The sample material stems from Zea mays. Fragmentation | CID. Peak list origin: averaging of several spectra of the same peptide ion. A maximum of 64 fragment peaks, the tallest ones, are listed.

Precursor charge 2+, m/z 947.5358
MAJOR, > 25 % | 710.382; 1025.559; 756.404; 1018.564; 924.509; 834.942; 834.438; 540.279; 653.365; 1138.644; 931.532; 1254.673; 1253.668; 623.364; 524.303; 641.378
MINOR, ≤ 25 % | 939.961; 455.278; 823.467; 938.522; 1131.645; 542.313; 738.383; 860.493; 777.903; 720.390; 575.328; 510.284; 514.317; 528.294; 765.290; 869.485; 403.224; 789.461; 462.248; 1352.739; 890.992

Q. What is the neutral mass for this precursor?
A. The m/z less the proton mass (1.00728), all multiplied by 2, is 1893.057 Da.

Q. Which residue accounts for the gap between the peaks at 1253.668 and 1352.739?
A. A difference of 99.071 is observed; it matches valine (V), residue mass 99.068.

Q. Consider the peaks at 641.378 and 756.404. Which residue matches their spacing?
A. The difference is 115.026, which corresponds to aspartate (D), residue mass 115.027.

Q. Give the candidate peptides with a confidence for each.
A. IIIDSVDITTIGLHDLR (high, 99%)

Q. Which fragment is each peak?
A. y3 at 403.224, y4 at 540.279, y5 at 653.365, y6 at 710.382, y7 at 823.467, y8 at 924.509, y9 at 1025.559, y10 at 1138.644, y11 at 1253.668, y12 at 1352.739, y13 2+ at 720.390, y14 2+ at 777.903, y15 2+ at 834.438, y16 2+ at 890.992, b4 at 455.278, b5 at 542.313, b6 at 641.378, b7 at 756.404, b8 at 869.485, b5-H2O at 524.303, b6-H2O at 623.364, b7-H2O at 738.383, a5 at 514.317, prec-H2O 2+ at 938.522, y15 2+ isotope at 834.942, y11 isotope at 1254.673